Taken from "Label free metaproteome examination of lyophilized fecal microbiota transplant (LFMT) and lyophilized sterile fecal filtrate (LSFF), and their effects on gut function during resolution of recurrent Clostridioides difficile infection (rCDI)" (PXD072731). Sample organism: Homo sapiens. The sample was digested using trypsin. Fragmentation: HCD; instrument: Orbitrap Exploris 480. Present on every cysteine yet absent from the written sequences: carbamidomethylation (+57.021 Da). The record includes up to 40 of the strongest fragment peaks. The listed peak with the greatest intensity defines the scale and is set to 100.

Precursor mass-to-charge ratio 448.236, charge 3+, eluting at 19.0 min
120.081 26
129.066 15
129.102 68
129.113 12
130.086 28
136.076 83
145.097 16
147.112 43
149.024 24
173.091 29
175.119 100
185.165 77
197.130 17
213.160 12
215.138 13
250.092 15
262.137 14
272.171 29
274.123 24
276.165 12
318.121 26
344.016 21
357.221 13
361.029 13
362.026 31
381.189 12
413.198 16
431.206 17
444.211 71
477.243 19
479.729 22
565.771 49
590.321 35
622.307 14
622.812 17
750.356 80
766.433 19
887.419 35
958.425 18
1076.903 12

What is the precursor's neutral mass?
Neutral mass = 3 × (m/z − 1.00728) = 1341.686 Da.

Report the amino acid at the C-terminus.
R (arginine).

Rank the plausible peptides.
VLTAAHCISNTR, 99%

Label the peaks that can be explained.
175.119,y1+
276.165,y2+
477.243,y4+
590.321,y5+
750.356,y6+
887.419,y7+
444.211,y7++
479.729,y8++
565.771,y10++
622.307,y11++
213.160,b2+
185.165,a2+
145.097,internal TA-CO
173.091,internal TA
197.130,internal LT-H2O
215.138,internal LT
274.123,internal CI
381.189,internal TAAH
129.113,R immonium
622.812,y11++ isotope